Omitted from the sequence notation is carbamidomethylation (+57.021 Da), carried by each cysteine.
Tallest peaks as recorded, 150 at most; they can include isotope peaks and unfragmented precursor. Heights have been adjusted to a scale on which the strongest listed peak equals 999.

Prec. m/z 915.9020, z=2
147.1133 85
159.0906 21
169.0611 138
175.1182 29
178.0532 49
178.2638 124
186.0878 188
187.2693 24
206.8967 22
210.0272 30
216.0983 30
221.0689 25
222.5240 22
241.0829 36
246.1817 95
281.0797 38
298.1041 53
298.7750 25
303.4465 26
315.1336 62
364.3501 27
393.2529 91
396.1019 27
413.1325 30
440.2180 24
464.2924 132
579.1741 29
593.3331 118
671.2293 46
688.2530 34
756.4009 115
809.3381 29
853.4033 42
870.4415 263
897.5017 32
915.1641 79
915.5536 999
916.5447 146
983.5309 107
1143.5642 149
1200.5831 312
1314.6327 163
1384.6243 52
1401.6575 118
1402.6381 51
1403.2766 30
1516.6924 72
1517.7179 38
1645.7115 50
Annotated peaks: 147.11 y1 +K | 246.18 y2 +V | 393.25 y3 +F | 464.29 y4 +A | 593.33 y5 +E | 756.40 y6 +Y | 870.44 y7 +N | 983.53 y8 +I | 1143.56 y9 +C | 1200.58 y10 +G | 1314.63 y11 +N | 1401.66 y12 +S | 1516.69 y13 +D | 1645.71 y14 +E | 186.09 b2 +GQ | 315.13 b3 +E | 688.25 b7 | 853.40 y7-NH3 | 1384.62 y12-NH3 | 169.06 b2-NH3 | 298.10 b3-NH3 | 413.13 b4-NH3 | 671.23 b7-NH3
Ranked matches:
1. GQEDSNGCINYEAFVK | 99%
Chemical formula: C77H115N21O29S
Bond coverage: 14 of 15
Peptide ends: one end was not made by the enzyme
Residues the ladder does not order: G1-Q2

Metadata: Source species: Mus musculus. Mouse spermatogonial stem cells were differentiated in vitro for 48 h by co-culture with testicular somatic cells, and lysates were used for pull-down with biotinylated histone H3 peptides. Unmodified H3, H3K9me2 and H3S10ph peptide baits (three replicates each) were compared to identify modification-specific binding proteins. Sample details: strain: EGFP-SSC cell line; material: spermatogonial stem cell lysate; treatment: H3S10ph peptide bait; time: 48 h differentiation co-culture; extract: biotin-streptavidin peptide pull-down, on-bead digest. Proteins were proteolysed with trypsin. The spectra were recorded on Orbitrap Fusion Lumos. The software merged each recognised isotope cluster into one peak at charge 1.